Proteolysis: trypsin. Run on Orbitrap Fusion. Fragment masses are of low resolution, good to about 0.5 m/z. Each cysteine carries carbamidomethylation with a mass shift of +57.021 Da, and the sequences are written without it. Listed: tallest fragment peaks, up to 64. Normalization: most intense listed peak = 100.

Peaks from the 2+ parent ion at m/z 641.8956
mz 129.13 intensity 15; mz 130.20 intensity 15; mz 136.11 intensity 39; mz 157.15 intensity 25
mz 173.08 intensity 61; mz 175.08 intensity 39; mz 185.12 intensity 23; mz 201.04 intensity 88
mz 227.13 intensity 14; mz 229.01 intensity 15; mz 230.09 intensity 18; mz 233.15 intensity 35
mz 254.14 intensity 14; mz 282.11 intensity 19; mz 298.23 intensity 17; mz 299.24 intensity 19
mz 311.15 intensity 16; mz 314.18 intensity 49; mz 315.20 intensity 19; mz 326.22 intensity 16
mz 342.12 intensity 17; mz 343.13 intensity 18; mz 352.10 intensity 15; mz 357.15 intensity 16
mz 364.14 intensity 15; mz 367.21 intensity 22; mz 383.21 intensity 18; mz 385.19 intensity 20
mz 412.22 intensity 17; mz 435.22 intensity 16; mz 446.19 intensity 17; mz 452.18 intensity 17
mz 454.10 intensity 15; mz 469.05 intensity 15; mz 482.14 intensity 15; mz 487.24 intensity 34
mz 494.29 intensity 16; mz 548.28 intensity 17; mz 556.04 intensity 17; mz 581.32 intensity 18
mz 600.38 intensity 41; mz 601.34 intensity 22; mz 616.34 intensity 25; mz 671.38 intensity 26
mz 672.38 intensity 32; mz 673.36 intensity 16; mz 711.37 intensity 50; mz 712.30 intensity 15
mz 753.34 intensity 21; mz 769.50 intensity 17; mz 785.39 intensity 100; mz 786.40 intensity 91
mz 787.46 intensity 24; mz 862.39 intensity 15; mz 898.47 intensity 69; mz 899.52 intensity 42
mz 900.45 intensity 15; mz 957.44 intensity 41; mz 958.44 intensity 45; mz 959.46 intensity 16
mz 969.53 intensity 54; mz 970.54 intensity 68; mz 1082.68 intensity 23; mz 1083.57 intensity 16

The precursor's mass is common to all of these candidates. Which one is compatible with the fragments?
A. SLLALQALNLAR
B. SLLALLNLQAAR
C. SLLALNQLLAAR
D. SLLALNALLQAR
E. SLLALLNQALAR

D. b and y ion matches: 8 for A, 9 for B, 9 for C, 11 for D and 9 for E.

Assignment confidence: 99%
Annotation:
175.08: y1 +R
487.24: y4 +LQA
600.38: y5 +L
671.38: y6 +A
785.39: y7 +N
898.47: y8 +L
969.53: y9 +A
1082.68: y10 +L
201.04: b2 +SL
314.18: b3 +L
385.19: b4 +A
157.15: y1-H2O
367.21: b4-H2O
173.08: a2
357.15: y3-NH3 or a4
899.52: y8 iso1
1083.57: y10 iso1